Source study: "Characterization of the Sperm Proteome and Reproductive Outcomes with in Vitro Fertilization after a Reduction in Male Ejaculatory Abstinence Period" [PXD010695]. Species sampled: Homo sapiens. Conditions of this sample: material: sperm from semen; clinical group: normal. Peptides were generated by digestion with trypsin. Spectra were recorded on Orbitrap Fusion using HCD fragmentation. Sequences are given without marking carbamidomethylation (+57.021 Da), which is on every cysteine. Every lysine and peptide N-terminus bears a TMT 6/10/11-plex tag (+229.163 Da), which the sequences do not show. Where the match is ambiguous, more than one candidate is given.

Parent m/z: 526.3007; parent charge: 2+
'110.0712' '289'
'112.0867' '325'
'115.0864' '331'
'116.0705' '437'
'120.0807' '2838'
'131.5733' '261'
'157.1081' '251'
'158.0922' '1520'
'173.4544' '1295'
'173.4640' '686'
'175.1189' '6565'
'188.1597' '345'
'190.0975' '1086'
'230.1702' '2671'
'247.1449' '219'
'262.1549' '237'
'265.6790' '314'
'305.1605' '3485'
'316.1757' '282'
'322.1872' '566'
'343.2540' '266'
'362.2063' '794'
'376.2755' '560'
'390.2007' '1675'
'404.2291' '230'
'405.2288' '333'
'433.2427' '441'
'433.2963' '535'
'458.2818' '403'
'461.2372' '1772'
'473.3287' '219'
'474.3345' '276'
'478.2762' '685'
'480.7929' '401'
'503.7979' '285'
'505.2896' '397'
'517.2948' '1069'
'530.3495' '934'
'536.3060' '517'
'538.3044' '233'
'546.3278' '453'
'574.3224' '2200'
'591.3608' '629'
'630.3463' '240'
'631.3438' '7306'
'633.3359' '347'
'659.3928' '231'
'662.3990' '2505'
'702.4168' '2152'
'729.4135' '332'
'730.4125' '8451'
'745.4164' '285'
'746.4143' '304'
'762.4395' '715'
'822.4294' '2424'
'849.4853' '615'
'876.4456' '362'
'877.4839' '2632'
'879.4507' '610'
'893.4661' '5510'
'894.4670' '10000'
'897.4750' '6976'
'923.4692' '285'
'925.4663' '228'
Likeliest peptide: CALGVFR (confident)
Mods: only the fixed ones
Monoisotopic mass: 1050.5847 Da
Intensity explained: 57%
Protein: 26S proteasome non-ATPase regulatory subunit 2 (PSMD2, Q13200)
Protein positions: 251-257
Order not fixed by the main ion series: none
Assignments:
* 112.0867 = imm R-NH3
* 120.0807 = imm F
* 157.1081 = y1-H2O
* 158.0922 = y1-NH3
* 175.1189 = y1
* 230.1702 = whole tag
* 247.1449 = internal VF
* 305.1605 = y2-NH3
* 322.1872 = y2
* 362.2063 = a1
* 390.2007 = b1
* 404.2291 = y3-NH3
* 433.2427 = a2
* 461.2372 = b2
* 478.2762 = y4
* 517.2948 = prec-H2O++
* 546.3278 = a3
* 574.3224 = b3
* 591.3608 = y5
* 631.3438 = b4
* 662.3990 = y6
* 702.4168 = a5
* 730.4125 = b5
* 849.4853 = a6
* 877.4839 = b6